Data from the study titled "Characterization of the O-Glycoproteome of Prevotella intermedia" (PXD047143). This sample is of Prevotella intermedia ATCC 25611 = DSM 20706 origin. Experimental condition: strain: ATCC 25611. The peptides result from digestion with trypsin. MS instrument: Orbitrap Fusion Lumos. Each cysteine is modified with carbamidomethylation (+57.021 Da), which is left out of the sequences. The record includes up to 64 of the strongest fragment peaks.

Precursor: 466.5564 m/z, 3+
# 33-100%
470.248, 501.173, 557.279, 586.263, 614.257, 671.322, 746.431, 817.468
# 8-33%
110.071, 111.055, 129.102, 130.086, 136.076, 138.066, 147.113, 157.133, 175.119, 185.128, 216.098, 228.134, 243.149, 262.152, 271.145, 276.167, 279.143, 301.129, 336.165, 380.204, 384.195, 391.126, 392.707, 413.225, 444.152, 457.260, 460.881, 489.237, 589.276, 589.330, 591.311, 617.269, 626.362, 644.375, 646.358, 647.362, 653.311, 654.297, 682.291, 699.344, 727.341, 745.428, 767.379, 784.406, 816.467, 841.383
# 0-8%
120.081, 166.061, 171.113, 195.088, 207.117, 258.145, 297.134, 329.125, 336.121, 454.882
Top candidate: (fo)-HYDGLLNSGHTR
Estimated probability: 85%
Runners-up: none
PTMs: formylation on the N-terminus | Theoretical neutral mass: 1396.6484 Da | Error: -0.7 ppm | Backbone bonds with an ion: 11 of 11 | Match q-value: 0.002 | Protein: Protein translocase subunit SecY (secY, A0A0H5B617) | Protein positions: 427-438 | Order taken from the database: none
Assignments: 110.07 is H immonium, 136.08 is Y immonium, 138.07 is a1, 166.06 is b1, 171.11 is internal-GL, 175.12 is y1, 195.09 is internal-GH, 207.12 is y3²⁺, 228.13 is internal-LN, 276.17 is y2, 279.14 is y5²⁺, 301.13 is a2, 329.13 is b2, 336.12 is internal-YDG, 336.17 is y6²⁺, 384.20 is y7-NH3²⁺, 392.71 is y7²⁺, 413.23 is y3, 444.15 is b3, 460.88 is p-NH3³⁺, 470.25 is y4, 501.17 is b4, 557.28 is y5, 586.26 is a5, 614.26 is b5, 653.31 is y6-H2O, 654.30 is y6-NH3, 671.32 is y6, 699.34 is a6, 727.34 is b6, 767.38 is y7-NH3, 784.41 is y7, 841.38 is b7